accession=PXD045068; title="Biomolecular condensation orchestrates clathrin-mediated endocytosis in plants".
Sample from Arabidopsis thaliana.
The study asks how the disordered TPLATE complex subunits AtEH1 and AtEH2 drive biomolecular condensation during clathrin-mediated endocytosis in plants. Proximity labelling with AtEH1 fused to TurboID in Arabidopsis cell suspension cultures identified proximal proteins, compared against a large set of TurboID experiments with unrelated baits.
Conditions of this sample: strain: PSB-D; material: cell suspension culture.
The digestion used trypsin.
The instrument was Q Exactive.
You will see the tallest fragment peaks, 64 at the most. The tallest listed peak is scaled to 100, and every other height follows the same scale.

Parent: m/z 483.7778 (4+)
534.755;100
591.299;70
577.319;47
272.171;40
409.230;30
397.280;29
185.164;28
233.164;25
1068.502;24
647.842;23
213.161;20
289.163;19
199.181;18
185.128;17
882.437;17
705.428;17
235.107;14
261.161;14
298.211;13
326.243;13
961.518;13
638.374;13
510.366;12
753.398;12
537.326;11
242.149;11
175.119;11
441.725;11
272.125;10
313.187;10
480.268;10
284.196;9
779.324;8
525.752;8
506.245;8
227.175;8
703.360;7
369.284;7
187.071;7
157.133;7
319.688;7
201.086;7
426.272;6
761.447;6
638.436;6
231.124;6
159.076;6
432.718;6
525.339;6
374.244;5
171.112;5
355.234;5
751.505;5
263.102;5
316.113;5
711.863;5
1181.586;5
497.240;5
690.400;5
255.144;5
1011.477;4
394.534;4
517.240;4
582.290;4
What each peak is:
* 175.119 = y1
* 272.171 = y2
* 409.230 = y3
* 537.326 = y4
* 638.374 = y5
* 319.688 = y5^2
* 753.398 = y6
* 882.437 = y7
* 441.725 = y7^2
* 1011.477 = y8
* 506.245 = y8^2
* 1068.502 = y9
* 534.755 = y9^2
* 1181.586 = y10
* 591.299 = y10^2
* 394.534 = y10^3
* 647.842 = y11^2
* 711.863 = y12^2
* 213.161 = b2
* 326.243 = b3
* 397.280 = b4
* 510.366 = b5
* 751.505 = b7
* 255.144 = y2-NH3
* 432.718 = y7-H2O^2
* 497.240 = y8-H2O^2
* 525.752 = y9-H2O^2
* 582.290 = y10-H2O^2
* 703.360 = y12-NH3^2
* 185.164 = a2
* 369.284 = a4
* 157.133 = internal LA-CO
* 159.076 = internal GE-CO
* 171.112 = internal LG
* 185.128 = internal LA
* 187.071 = internal GE
* 199.181 = internal IL-CO
* 227.175 = internal IL
* 242.149 = internal LQ
* 284.196 = internal VLA
* 298.211 = internal LAL
* 313.187 = internal ALQ
* 316.113 = internal GEE
* 355.234 = internal LQI
* 426.272 = internal LALQ
Likeliest peptide: IVLALQILGEEDTKHPR (confidence 0.99)
Chemical formula: C86H146N24O26
Calculated monoisotopic mass: 1931.0840 Da
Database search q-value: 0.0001
Observed mass: 1931.082 Da
Order not shown by the fragments: I1-V2
Further peaks fit a co-eluting peptide: FLLIAEALPPHAR (3+), giving b2 261.161, b3 374.244, y4 480.268, y5 577.319, y6 690.400, y9 961.518